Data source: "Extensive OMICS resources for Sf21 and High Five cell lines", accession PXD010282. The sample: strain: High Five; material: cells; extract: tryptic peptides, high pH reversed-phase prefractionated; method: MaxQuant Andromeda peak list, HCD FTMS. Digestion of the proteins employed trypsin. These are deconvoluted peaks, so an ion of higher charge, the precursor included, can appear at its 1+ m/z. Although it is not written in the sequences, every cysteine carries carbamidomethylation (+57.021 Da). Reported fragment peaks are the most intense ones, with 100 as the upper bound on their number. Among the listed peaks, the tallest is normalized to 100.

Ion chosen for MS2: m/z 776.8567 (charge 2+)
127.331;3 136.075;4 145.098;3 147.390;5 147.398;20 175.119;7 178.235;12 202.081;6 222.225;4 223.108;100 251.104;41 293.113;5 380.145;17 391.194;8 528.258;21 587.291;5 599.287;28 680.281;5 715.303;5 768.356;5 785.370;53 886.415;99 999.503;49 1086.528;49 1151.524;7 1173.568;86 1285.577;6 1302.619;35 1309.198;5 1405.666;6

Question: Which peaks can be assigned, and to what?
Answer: 175.119 y1 +R, 391.194 y3 +SE, 528.258 y4 +H, 599.287 y5 +A, 785.370 y6 +W, 886.415 y7 +T, 999.503 y8 +L, 1086.528 y9 +S, 1173.568 y10 +S, 587.291 y10^2+, 1302.619 y11 +E, 251.104 b2 +SY, 380.145 b3 +E, 768.356 b7, 1285.577 y11-NH3, 223.108 a2, 293.113 int YE, 136.075 immonium Y

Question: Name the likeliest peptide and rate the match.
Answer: SYESSLTWAHSER [99%]

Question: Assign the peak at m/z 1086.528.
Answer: m/z 1086.528 is due to y9, that is, the last 9 residues (SLTWAHSER), charge 1+.